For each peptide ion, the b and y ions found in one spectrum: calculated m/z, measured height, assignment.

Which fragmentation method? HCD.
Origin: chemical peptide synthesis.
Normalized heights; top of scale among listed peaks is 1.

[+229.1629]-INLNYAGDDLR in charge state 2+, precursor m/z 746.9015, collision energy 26
175.119 0.08 y1
288.203 1.00 y2
343.254 0.13 b1
403.230 0.16 y3
457.297 0.05 b2
570.381 0.05 b3
646.315 0.02 y6
684.424 0.07 b4
809.379 0.02 y7
847.488 0.05 b5
918.525 0.04 b6
923.422 0.03 y8
975.546 0.01 b7
1036.506 0.02 y9
1090.573 0.13 b8
1150.549 0.10 y10
1205.600 0.61 b9
1318.684 0.04 b10

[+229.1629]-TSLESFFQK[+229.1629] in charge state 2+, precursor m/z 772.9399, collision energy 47
331.218 0.65 b1
376.276 0.59 y1
418.250 1.00 b2
504.334 0.41 y2
531.334 0.39 b3
651.403 0.13 y3
660.377 0.56 b4
747.409 0.37 b5
798.471 0.04 y4
894.477 0.06 b6
1014.546 0.04 y6

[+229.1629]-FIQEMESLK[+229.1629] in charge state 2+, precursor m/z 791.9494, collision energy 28
376.276 0.84 y1
377.239 1.00 b1
489.360 0.22 y2
490.323 0.81 b2
576.392 0.53 y3
618.381 0.36 b3
705.434 0.28 y4
747.424 0.45 b4
836.475 0.42 y5
878.464 0.15 b5
965.518 0.22 y6
1007.507 0.23 b6
1093.576 0.33 y7
1206.660 0.24 y8

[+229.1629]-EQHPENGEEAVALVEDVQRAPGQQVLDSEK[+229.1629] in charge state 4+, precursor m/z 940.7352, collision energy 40
312.669 0.08 b3(2+)
359.213 0.15 b1
361.195 0.02 b4(2+)
376.276 0.25 y1
425.716 0.16 b5(2+)
482.738 0.19 b6(2+)
487.271 0.38 b2
505.318 0.07 y2
511.249 0.21 b7(2+)
575.770 0.47 b8(2+)
592.350 0.48 y3
595.334 0.02 y14(3+)
624.330 1.00 b3
640.291 0.80 b9(2+)
665.364 0.02 y10(2+)
675.810 0.89 b10(2+)
707.377 0.23 y4
721.383 0.02 b4
725.344 0.19 b11(2+)
760.863 0.13 b12(2+)
778.933 0.03 y12(2+)
817.405 0.01 b13(2+)
820.461 0.22 y5
842.963 0.02 y13(2+)
850.426 0.11 b5
892.497 0.20 y14(2+)
919.530 0.08 y6
950.010 0.11 y15(2+)
964.469 0.04 b6
1014.532 0.15 y16(2+)
1021.490 0.03 b7
1047.588 0.04 y7
1064.066 0.16 y17(2+)
1120.608 0.12 y18(2+)
1150.533 0.04 b8
1156.126 0.16 y19(2+)
1175.647 0.02 y8
1180.588 0.04 b19(2+)
1205.661 0.04 y20(2+)
1232.668 0.03 y9
1241.179 0.02 y21(2+)
1264.633 0.02 b21(2+)
1279.575 0.04 b9
1305.700 0.02 y22(2+)
1329.721 0.11 y10
1350.612 0.05 b10
1400.758 0.03 y11
1520.718 0.01 b12

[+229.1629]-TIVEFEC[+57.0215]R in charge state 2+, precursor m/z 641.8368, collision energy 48
175.119 0.67 y1
331.218 0.99 b1
335.150 1.00 y2
444.302 0.94 b2
464.192 0.06 y3
543.370 0.62 b3
611.261 0.27 y4
672.413 0.72 b4
740.303 0.06 y5
819.481 0.08 b5
839.372 0.10 y6
948.524 0.02 b6
952.456 0.06 y7

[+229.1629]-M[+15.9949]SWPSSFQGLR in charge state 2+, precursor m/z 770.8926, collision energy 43
175.119 1.00 y1
288.203 0.08 y2
345.224 0.19 y3
377.206 0.17 b1
446.238 0.04 y8(2+)
464.238 0.14 b2
473.283 0.10 y4
620.352 0.15 y5
650.317 0.09 b3
707.383 0.15 y6
794.416 0.09 y7
891.468 0.49 y8
921.434 0.03 b6
1077.548 0.32 y9
1164.580 0.21 y10

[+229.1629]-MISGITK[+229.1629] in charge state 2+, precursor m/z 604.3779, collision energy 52
361.211 1.00 b1
376.276 0.37 y1
474.295 0.22 b2
477.323 0.18 y2
561.327 0.19 b3
618.348 0.19 b4
647.429 0.04 y4
731.432 0.02 b5
734.461 0.05 y5

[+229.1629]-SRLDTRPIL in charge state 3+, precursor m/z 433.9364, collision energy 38
132.102 0.23 y1
237.155 0.23 b2(2+)
245.186 0.03 y2
317.202 0.08 b1
342.239 0.11 y3
351.211 1.00 b4(2+)
401.735 0.17 b5(2+)
414.253 0.06 y7(2+)
473.303 0.02 b2
479.785 0.06 b6(2+)
498.340 0.05 y4
528.312 0.08 b7(2+)
599.388 0.52 y5
701.414 0.03 b4
714.414 0.17 y6
802.462 0.05 b5
827.499 0.06 y7

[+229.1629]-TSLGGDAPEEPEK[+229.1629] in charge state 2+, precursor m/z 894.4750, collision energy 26
331.218 0.14 b1
376.276 0.26 y1
418.250 0.11 b2
505.318 0.02 y2
531.334 0.19 b3
588.355 0.09 b4
602.371 0.73 y3
645.377 0.05 b5
731.414 0.16 y4
760.404 1.00 b6
831.441 0.35 b7
860.456 0.03 y5
928.494 0.01 b8
957.509 0.35 y6
1028.546 0.65 y7
1057.536 0.11 b9
1143.573 0.03 y8
1186.579 0.31 b10
1200.595 0.05 y9
1257.616 0.12 y10
1370.700 0.03 y11
1412.674 0.06 b12
1457.732 0.05 y12

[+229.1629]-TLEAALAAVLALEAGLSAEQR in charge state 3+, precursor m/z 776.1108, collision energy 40
175.119 0.25 y1
303.178 0.24 y2
432.220 0.06 y3
444.302 0.02 b2
503.257 0.11 y4
573.345 0.10 b3
590.289 0.18 y5
644.382 0.20 b4
703.373 0.09 y6
715.419 1.00 b5
760.395 0.37 y7
828.503 0.44 b6
831.432 0.30 y8
899.540 0.32 b7
960.474 0.23 y9
970.577 0.56 b8
1069.646 0.13 b9
1073.559 0.16 y10
1144.596 0.14 y11
1257.680 0.07 y12